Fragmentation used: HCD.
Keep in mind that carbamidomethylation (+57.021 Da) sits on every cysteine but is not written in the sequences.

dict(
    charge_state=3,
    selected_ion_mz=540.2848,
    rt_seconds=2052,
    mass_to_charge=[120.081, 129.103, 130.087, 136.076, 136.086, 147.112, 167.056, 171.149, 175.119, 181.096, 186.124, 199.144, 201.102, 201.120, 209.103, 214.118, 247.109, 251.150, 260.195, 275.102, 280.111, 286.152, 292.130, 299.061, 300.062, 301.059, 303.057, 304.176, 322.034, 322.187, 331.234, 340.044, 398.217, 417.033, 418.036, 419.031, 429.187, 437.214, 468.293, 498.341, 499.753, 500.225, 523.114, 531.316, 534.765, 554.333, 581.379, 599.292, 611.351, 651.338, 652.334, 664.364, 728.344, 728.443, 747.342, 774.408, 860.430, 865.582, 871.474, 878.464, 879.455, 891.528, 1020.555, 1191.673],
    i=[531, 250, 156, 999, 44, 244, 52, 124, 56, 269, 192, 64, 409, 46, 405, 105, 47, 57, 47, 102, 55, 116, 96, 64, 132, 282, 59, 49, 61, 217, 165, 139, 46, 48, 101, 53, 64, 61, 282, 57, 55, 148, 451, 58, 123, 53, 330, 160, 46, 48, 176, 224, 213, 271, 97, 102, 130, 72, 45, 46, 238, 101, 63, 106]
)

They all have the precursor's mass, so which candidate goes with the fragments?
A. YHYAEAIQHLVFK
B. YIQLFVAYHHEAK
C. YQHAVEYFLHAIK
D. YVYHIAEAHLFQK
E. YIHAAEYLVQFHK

C, namely YQHAVEYFLHAIK.

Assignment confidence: 0.99
Interpreted peaks:
* 120.081 = immonium F
* 129.103 = y1-H2O
* 130.087 = y1-NH3
* 136.076 = immonium Y
* 147.112 = y1
* 209.103 = int HA
* 251.150 = int LH
* 260.195 = y2
* 275.102 = b2-NH3
* 292.130 = b2
* 322.187 = int LHA
* 331.234 = y3
* 398.217 = int FLH
* 429.187 = b3
* 437.214 = int HAVE
* 468.293 = y4
* 500.225 = b4
* 581.379 = y5
* 599.292 = b5
* 664.364 = y11 2+
* 728.344 = b6
* 728.443 = y6
* 1020.555 = y8